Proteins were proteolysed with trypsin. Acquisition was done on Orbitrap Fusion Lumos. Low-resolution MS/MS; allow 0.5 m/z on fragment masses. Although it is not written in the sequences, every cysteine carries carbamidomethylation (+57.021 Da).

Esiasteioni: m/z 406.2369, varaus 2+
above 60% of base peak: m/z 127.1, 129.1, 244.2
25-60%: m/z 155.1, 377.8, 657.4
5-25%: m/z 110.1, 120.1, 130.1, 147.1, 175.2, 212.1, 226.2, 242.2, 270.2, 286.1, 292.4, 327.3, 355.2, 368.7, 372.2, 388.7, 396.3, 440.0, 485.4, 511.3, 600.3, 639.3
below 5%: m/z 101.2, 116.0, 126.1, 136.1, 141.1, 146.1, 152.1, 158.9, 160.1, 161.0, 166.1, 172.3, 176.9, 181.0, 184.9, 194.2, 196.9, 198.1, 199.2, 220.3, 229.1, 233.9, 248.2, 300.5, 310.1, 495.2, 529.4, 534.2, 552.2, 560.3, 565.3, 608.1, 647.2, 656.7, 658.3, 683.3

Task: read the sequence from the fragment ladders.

The precursor m/z of 406.2369 at charge 2+ translates to a neutral mass of 810.459 Da.

y series | from C-terminus | start H2O + H+ (19.018):
y1 147.1: +128.1 = K/Q
y2 244.2: +97.1 = P
y3 372.2: +128.0 = K/Q
y4 485.4: +113.2 = L/I
y5 600.3: +114.9 = D
y6 657.4: +57.1 = G
From the last y ion to the intact peptide (MH+): 154.1 = a gap (could be G + P, in either order)

b series, read from the N-terminus, starting from a proton (1.007):
b2 155.1: +154.1 = a gap (could be G + P, in either order)
b3 212.1: +57.0 = G
b4 327.3: +115.2 = D

Putting the steps together: [154.1 Da]GDL(K/Q)P(K/Q). This is not a full sequence. Read L as L or I.

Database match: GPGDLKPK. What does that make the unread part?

154.1 = GP (calculated 154.074)
The peptide's calculated mass is 810.460 Da.

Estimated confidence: almost certain
Peak identities: a2 = 127.1, y1-H2O = 129.1, y1 = 147.1, b2 = 155.1, b3-H2O = 194.2, b3 = 212.1, y2-H2O = 226.2, y2 = 244.2, b4 = 327.3, y3-NH3 = 355.2, y3 = 372.2, y7(2+) = 377.8, y4 = 485.4, y5 = 600.3, y6-H2O = 639.3, y6 = 657.4, y6 13C = 658.3